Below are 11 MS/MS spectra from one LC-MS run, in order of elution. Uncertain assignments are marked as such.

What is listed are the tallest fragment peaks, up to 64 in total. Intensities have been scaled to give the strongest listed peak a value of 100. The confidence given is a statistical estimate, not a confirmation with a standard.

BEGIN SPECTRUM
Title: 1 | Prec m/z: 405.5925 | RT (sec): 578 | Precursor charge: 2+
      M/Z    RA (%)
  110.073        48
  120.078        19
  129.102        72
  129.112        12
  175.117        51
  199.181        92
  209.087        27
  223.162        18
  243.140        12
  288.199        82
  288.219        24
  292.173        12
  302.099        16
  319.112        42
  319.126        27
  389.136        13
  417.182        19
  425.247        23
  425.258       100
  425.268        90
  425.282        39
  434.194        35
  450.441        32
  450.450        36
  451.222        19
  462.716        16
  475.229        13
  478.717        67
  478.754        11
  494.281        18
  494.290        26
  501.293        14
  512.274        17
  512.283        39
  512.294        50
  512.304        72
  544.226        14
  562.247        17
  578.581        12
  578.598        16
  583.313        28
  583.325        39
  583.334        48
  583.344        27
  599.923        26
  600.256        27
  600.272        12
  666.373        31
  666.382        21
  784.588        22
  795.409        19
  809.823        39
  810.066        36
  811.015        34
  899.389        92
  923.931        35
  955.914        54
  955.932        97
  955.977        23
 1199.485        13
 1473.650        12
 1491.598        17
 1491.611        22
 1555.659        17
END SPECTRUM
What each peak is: no ion series assigned
Plausible peptides: unidentified

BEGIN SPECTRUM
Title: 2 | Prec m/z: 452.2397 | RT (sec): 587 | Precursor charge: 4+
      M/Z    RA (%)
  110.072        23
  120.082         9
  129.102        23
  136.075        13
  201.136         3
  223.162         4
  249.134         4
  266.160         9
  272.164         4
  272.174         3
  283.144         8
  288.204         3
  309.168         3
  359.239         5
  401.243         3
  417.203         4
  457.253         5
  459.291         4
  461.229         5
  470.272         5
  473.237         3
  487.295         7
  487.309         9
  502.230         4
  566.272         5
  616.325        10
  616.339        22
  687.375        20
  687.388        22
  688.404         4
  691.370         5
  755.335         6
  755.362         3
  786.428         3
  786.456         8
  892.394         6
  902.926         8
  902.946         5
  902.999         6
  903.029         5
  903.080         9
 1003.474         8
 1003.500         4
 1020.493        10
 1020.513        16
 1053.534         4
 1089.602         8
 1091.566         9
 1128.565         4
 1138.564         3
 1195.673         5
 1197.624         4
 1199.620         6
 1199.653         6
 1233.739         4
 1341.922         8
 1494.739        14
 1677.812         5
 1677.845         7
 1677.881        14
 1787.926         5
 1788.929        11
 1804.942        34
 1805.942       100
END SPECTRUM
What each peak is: no ion series assigned
Plausible peptides: no peptide assigned

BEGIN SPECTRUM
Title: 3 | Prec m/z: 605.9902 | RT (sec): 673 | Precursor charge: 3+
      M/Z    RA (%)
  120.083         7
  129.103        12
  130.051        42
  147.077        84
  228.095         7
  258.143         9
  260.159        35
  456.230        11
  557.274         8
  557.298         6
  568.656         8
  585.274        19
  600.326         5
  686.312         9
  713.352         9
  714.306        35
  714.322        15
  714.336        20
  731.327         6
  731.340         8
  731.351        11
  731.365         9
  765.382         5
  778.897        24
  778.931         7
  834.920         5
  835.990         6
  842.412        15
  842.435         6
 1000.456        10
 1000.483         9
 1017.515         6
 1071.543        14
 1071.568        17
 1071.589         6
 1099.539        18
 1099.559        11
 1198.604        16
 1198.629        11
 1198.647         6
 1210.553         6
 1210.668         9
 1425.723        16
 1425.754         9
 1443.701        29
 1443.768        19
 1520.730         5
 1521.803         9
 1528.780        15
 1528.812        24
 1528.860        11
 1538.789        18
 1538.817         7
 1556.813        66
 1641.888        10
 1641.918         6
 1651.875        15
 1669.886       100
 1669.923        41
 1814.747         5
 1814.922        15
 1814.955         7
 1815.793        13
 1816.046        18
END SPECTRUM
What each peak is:
- 130.05: y1-NH3
- 147.08: y1
- 258.14: int. EK
- 260.16: y2
- 600.33: parent-NH3(3+)
- 713.35: b14-H2O(2+)
- 778.90: b15(2+)
- 1000.48: b9
- 1099.56: b10
- 1198.63: b11
- 1425.72: b14-H2O
- 1443.70: b14
- 1528.78: y15-NH3
- 1528.81: a15
- 1538.79: b15-H2O
- 1556.81: b15
- 1641.89: a16
- 1651.88: b16-H2O
- 1669.89: b16
Plausible peptides:
* RNSQEEKAGVVSTGLIQ	fairly confident
Formula: C75H130N24O28
Calculated monoisotopic mass: 1814.9486 Da
Precursor mass error: +0.1 ppm
Explained intensity: 51%
Protein: HLA class II histocompatibility antigen, DR beta 5 chain (HLA-DRB5, Q30154)
Species: Homo sapiens
Order taken from the database: R1-G9, S12-G14

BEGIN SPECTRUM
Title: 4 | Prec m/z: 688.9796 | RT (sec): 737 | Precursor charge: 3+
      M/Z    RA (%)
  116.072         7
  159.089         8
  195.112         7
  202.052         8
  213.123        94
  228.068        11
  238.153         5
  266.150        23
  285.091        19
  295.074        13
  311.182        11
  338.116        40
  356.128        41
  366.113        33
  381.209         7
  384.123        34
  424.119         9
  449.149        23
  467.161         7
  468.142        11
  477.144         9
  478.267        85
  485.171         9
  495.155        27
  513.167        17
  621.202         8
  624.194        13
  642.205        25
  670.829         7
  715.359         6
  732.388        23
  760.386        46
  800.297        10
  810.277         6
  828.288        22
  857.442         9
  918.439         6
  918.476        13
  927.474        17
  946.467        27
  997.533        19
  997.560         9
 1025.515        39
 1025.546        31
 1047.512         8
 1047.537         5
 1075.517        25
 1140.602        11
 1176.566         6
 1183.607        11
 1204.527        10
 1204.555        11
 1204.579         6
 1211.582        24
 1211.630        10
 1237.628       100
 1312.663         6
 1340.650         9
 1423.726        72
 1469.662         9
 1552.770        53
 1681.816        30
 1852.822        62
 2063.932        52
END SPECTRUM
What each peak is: no ion series assigned
Plausible peptides: not identified

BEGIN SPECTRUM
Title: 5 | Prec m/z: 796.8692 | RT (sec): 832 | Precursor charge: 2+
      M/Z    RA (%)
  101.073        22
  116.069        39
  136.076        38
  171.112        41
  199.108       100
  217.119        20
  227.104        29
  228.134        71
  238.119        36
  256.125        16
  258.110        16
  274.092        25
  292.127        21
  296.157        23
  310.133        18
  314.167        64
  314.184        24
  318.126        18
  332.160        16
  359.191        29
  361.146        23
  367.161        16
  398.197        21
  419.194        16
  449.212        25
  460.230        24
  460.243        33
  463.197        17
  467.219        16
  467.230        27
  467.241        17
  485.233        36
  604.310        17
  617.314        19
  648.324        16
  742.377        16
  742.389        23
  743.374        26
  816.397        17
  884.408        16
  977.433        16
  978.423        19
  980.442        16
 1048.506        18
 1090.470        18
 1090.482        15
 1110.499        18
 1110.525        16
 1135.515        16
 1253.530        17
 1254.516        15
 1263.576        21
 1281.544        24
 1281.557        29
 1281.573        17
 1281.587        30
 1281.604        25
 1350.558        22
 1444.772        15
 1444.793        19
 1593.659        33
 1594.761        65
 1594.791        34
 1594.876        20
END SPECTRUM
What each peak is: no ion series assigned
Plausible peptides: none found

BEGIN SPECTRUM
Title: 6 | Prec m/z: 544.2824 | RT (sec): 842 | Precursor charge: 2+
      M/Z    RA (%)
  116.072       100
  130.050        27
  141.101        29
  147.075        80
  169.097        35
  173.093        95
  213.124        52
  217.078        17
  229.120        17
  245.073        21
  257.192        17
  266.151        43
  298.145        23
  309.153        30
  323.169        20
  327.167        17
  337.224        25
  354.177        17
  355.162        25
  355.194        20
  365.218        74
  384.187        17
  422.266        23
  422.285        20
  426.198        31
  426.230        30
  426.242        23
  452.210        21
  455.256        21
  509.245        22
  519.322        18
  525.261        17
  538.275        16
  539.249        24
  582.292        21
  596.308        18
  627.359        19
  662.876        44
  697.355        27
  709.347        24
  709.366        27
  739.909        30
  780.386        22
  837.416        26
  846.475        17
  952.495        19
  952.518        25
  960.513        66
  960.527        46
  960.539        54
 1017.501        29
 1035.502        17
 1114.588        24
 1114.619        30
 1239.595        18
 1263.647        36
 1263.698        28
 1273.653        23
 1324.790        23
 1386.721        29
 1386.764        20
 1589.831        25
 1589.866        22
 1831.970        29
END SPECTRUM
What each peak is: no ion series assigned
Plausible peptides: no confident match

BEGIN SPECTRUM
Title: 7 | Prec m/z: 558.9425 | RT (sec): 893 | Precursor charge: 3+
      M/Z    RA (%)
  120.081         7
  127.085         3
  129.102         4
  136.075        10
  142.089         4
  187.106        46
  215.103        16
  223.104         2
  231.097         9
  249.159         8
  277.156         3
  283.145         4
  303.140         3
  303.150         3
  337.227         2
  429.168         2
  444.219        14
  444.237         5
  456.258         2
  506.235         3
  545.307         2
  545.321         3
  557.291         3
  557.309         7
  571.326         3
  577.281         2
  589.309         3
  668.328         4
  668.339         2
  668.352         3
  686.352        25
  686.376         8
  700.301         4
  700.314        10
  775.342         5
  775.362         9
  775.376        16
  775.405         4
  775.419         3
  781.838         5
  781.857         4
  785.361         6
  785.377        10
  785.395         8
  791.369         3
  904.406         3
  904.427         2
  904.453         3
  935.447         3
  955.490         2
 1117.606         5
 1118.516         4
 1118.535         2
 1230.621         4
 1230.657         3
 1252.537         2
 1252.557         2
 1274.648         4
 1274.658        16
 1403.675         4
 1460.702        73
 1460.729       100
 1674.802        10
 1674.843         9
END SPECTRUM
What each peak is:
- 215.10: y2-H2O
- 557.29: b6
- 668.33: b7-H2O
- 785.40: b8
- 791.37: y7
- 955.49: b10
- 1118.54: y10
- 1274.65: y11
Plausible peptides:
* GASGQREVVADSVWVD	leaning

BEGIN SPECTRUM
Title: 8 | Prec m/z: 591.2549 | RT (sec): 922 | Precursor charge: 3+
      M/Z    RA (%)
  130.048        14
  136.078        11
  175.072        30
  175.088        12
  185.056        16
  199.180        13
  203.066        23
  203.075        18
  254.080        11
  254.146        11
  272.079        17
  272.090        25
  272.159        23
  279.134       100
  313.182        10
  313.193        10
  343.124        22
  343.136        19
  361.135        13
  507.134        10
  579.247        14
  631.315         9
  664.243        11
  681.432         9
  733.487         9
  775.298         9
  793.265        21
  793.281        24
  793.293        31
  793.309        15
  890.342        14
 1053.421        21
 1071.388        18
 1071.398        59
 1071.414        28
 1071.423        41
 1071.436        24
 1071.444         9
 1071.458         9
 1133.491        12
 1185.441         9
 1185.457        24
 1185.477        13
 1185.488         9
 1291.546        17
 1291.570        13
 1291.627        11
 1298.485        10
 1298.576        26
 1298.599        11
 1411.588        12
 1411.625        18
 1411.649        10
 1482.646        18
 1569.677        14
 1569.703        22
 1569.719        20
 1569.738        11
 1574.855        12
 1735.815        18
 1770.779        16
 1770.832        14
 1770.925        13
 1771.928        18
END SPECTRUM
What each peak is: no ion series assigned
Plausible peptides: not identified

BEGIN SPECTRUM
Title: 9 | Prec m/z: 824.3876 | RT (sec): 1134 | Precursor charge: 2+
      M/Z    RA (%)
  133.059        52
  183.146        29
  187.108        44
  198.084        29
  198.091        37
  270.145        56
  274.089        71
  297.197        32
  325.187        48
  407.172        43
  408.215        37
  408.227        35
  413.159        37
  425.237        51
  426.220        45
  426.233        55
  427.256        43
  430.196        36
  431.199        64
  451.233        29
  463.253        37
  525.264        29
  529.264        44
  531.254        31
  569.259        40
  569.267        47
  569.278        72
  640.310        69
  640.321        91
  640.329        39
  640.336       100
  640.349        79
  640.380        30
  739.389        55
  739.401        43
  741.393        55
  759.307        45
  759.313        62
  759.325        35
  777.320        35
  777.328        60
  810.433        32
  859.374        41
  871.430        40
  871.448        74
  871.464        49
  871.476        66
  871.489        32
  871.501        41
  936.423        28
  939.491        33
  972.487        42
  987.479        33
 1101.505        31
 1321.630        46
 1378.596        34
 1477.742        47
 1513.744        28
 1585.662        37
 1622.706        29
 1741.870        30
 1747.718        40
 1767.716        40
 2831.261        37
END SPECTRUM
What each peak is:
- 133.06: y1
- 413.16: b4-H2O
- 529.26: y5-H2O
- 759.31: b8-H2O
- 777.33: b8
- 871.45: y8
- 972.49: y9
- 987.48: b10
- 1101.51: b11
Plausible peptides:
* SDLDSSATPINTVDVN	leaning

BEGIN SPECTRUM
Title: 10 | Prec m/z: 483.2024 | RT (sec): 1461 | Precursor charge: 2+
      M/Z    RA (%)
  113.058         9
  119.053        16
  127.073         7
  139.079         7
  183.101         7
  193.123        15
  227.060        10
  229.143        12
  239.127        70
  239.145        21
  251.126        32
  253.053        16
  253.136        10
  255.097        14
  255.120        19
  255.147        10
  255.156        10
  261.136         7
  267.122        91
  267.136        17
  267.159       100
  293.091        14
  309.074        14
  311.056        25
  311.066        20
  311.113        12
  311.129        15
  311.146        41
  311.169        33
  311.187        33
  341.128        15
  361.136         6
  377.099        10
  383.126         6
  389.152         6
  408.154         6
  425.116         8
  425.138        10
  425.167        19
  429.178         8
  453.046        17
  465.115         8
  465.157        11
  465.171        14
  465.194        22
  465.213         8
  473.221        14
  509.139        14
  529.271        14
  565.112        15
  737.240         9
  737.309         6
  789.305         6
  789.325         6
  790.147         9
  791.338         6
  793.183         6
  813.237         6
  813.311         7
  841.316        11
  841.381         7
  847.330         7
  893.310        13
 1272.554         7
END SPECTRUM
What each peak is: no ion series assigned
Plausible peptides: no confident match

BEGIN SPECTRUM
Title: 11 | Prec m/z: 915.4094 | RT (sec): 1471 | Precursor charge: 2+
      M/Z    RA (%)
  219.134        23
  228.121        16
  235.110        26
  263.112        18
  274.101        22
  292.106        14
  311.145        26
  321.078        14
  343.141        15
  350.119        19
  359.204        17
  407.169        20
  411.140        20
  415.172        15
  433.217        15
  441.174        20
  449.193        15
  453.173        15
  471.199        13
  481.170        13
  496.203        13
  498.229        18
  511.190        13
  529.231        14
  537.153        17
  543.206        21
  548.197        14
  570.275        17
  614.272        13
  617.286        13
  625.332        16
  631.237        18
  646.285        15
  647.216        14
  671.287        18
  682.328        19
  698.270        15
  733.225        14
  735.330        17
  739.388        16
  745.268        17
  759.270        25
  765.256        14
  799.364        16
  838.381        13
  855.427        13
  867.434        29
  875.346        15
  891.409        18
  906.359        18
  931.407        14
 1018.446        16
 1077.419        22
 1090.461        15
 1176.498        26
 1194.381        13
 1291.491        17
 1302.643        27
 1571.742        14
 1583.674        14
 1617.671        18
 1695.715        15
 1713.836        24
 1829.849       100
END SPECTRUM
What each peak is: no ion series assigned
Plausible peptides: unidentified

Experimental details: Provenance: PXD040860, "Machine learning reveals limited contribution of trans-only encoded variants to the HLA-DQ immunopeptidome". Species sampled: Homo sapiens. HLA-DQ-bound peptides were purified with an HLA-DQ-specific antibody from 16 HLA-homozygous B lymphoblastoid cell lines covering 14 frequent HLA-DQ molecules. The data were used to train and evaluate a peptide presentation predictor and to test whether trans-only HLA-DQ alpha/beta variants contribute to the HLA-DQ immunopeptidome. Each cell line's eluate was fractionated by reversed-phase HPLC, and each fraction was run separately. Proteolytic digestion was not part of the sample preparation. MS used: TripleTOF 5600.